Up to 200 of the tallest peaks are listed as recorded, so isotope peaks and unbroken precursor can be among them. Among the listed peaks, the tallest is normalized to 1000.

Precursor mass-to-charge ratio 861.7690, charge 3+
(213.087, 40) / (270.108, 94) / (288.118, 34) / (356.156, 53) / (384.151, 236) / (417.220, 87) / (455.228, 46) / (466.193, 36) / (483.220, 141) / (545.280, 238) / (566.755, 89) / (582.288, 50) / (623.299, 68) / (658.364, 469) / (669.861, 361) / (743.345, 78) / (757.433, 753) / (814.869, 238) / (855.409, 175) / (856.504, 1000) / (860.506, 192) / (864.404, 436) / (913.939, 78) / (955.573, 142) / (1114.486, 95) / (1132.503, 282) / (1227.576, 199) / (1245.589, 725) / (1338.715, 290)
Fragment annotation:
* 417.220 = y3 +NQR
* 545.280 = y4 +Q
* 658.364 = y5 +I
* 757.433 = y6 +V
* 856.504 = y7 +V
* 955.573 = y8 +V
* 1338.715 = y12
* 669.861 = y12++
* 288.118 = b3 +ESA
* 743.345 = b7
* 1132.503 = b10 +PYE
* 566.755 = b10++
* 1245.589 = b11 +L
* 623.299 = b11++
* 814.869 = b15++
* 864.404 = b16++ +V
* 913.939 = b17++ +V
* 270.108 = b3-H2O
* 1114.486 = b10-H2O
* 1227.576 = b11-H2O
* 213.087 = int. PD
* 384.151 = int. PDGN
* 483.220 = int. PDGNV
* 582.288 = int. PDGNVV
First choice: ESAANNRPYELPDGNVVVIQNQR
Conf.: 90%
Modifications: none
Chemical formula: C109H175N35O38
Error: +0.6 ppm
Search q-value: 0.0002
Residues whose order the peaks leave open: E1-A3, A4-R7, P8-E10, P12-N15, N21-R23

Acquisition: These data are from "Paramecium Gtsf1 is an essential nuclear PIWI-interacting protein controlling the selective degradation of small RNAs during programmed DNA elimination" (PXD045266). Sample: Paramecium triaurelia. Recorded for this sample: strain: 51; material: whole cells; time: about 1.5 h before onset of autogamy; extract: anti-FLAG immunoprecipitation. Peptides were produced with trypsin as the protease. Tandem mass spectra were obtained on LTQ Orbitrap Elite.